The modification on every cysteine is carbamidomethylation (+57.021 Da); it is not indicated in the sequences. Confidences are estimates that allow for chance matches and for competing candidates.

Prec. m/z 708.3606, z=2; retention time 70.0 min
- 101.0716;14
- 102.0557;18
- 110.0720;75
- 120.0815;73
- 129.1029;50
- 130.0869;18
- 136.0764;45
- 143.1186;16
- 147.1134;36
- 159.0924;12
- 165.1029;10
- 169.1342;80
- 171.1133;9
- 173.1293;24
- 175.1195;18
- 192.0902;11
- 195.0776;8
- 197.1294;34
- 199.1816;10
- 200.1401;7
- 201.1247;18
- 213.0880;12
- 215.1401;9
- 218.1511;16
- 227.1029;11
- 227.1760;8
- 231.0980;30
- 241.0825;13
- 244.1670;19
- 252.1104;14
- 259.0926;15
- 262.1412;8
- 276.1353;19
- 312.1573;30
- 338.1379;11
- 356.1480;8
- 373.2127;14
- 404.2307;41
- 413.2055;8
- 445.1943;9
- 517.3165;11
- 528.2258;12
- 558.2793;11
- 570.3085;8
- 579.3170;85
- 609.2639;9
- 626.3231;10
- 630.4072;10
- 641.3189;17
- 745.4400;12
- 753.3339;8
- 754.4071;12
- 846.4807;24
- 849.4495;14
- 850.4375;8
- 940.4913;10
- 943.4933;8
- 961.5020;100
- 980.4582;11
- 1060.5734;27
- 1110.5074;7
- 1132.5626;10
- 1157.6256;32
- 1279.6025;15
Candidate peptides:
  EEPVDTDLIWAK (prob. 99%)
Chemical formula: C64H98N14O22
Explained intensity: 61%
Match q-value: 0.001
Measured neutral mass: 1414.707 Da
Peak annotations:
- 101.0716;14 <none>
- 102.0557;18 <a1>
- 110.0720;75 <none>
- 120.0815;73 <none>
- 129.1029;50 <y1-H2O>
- 130.0869;18 <y1-NH3>
- 136.0764;45 <none>
- 143.1186;16 <none>
- 147.1134;36 <y1>
- 159.0924;12 <Imm-W>
- 165.1029;10 <none>
- 169.1342;80 <internal PV-CO>
- 171.1133;9 <none>
- 173.1293;24 <none>
- 175.1195;18 <none>
- 192.0902;11 <none>
- 195.0776;8 <none>
- 197.1294;34 <internal PV>
- 199.1816;10 <internal LI-CO>
- 200.1401;7 <y2-H2O>
- 201.1247;18 <y2-NH3>
- 213.0880;12 <none>
- 215.1401;9 <none>
- 218.1511;16 <y2>
- 227.1029;11 <internal EP>
- 227.1760;8 <internal LI>
- 231.0980;30 <a2>
- 241.0825;13 <b2-H2O>
- 244.1670;19 <none>
- 252.1104;14 <none>
- 259.0926;15 <b2>
- 262.1412;8 <none>
- 276.1353;19 <none>
- 312.1573;30 <internal PVD>
- 338.1379;11 <b3-H2O>
- 356.1480;8 <b3>
- 373.2127;14 <y6++>
- 404.2307;41 <y3>
- 413.2055;8 <internal PVDT>
- 445.1943;9 <internal DTDL>
- 517.3165;11 <y4>
- 528.2258;12 <none>
- 558.2793;11 <none>
- 570.3085;8 <y10-H2O++>
- 579.3170;85 <y10++>
- 609.2639;9 <none>
- 626.3231;10 <none>
- 630.4072;10 <y5>
- 641.3189;17 <internal PVDTDL>
- 745.4400;12 <none>
- 753.3339;8 <none>
- 754.4071;12 <none>
- 846.4807;24 <y7>
- 849.4495;14 <none>
- 850.4375;8 <none>
- 940.4913;10 <none>
- 943.4933;8 <y8-H2O>
- 961.5020;100 <y8>
- 980.4582;11 <none>
- 1060.5734;27 <y9>
- 1110.5074;7 <none>
- 1132.5626;10 <none>
- 1157.6256;32 <y10>
- 1279.6025;15 <none>

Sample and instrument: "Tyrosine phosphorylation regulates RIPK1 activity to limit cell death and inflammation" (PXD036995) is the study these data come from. Source species: Homo sapiens. Experimental condition: strain: HEK293T; material: cells; genotype: overexpression of Flag-tagged human RIPK1; treatment: anti-Flag pull-down of Flag-RIPK1; extract: anti-Flag immunoprecipitate, in-gel tryptic digest. For digestion, trypsin was used. Fragmentation by HCD; spectra measured on Orbitrap Fusion.